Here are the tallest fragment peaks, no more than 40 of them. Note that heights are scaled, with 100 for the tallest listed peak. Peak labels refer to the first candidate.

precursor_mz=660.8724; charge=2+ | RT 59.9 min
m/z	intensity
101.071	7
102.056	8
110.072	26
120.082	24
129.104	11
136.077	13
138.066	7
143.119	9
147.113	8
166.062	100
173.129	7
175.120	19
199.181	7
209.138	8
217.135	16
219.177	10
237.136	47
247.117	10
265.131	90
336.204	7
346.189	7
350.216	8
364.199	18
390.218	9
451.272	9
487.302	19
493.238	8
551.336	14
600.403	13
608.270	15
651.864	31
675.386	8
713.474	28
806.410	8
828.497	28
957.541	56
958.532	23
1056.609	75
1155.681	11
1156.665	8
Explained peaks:
ion	m/z
b1	166.062
b2	265.131
y9	1056.609
y8	957.541
a2	237.136
precursor-H2O^2	651.864
y7	828.497
y6	713.474
imm(H)	110.072
y1	175.120
y4	487.302
b3	364.199
b5	608.270
y10	1155.681
b2-H2O	247.117
b4	493.238
imm(E)	102.056
imm(Q)	101.071
a3	336.204
b3-H2O	346.189
a1	138.066
Peptide candidates:
1. [+27.9949]-HVVEDLIAQIR (0.85)
Precursor mass error: +7.9 ppm
Cleavages seen: 7 of 10
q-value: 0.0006
Organism: Homo sapiens
Residues whose order the peaks leave open: A8-I10

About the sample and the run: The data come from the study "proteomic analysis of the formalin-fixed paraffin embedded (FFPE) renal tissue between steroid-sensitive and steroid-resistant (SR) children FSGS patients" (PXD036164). Organism: Homo sapiens. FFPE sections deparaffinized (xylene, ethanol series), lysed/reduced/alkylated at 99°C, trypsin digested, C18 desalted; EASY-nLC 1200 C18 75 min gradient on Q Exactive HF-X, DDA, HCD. Sample details: material: kidney biopsy, formalin-fixed paraffin-embedded; clinical group: focal segmental glomerulosclerosis (children). Protein cleavage by trypsin. Ions fragmented via HCD.